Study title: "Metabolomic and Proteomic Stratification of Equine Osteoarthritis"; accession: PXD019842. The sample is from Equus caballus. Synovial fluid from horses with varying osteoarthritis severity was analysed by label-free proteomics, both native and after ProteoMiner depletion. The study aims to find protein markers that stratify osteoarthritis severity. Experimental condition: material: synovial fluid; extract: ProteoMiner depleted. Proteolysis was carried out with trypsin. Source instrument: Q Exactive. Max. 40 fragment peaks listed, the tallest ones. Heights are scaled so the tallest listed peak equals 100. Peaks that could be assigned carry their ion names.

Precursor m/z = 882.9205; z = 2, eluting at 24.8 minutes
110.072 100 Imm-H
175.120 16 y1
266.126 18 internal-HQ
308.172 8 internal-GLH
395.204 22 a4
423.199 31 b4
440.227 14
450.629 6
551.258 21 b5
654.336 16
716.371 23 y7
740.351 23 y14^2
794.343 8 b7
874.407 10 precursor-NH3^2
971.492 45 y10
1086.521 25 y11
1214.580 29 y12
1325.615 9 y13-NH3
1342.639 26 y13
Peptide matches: {"DGLHQQDSPAPNTGTAR": "90%"}
Mods: none | Formula: C71H113N25O28 | Theoretical neutral mass: 1763.8187 Da | Mass error: +4.4 ppm | Share of listed intensity explained: 92% | Cleavages seen: 7 of 16 | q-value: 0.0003 | Precursor neutral mass: 1763.826 Da